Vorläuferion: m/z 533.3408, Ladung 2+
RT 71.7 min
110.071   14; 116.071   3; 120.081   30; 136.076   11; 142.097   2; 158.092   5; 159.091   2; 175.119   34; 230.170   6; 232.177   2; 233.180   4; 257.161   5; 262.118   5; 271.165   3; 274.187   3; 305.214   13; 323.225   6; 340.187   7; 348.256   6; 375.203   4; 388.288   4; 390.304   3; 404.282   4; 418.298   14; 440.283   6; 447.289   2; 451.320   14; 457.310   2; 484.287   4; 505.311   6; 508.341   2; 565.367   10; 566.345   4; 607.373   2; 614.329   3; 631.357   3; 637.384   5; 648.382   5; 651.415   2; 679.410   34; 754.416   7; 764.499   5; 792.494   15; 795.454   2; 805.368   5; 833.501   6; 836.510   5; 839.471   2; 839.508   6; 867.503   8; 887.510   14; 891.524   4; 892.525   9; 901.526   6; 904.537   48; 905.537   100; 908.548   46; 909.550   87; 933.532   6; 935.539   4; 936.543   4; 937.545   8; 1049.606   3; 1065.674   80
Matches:
#1 [+304.2071]-LFGGLVR | fair, 65%
#2 [+304.2071]-LFGGVLR | speculative, 5%
#3 another sequence or form | speculative, 30%
Precursor neutral mass: 1064.667 Da
What each peak is, taking the likeliest candidate: y1 (175.119); y2 (274.187); y6 (648.382); b1 (418.298); b2 (565.367); b4 (679.410); b5 (792.494); y1-NH3 (158.092); y2-NH3 (257.161); y5-NH3 (484.287); y6-NH3 (631.357); a1 (390.304); a4 (651.415); a5 (764.499); parent (1065.674); int FGG (262.118); int FGGL (375.203); imm(F) (120.081); cleaved tag (305.214)

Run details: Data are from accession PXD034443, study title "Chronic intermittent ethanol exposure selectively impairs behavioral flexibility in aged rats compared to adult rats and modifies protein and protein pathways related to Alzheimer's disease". Organism(s): Rattus norvegicus. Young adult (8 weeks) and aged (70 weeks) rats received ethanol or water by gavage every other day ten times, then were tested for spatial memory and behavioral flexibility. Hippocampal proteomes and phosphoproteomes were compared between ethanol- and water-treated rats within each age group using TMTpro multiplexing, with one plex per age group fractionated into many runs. Experimental condition: material: hippocampus; time: aged (70 weeks old at start); tmt mix: ethanol gavage and water gavage rats; fraction: 23. Digest: trypsin. Acquisition instrument: Q Exactive HF.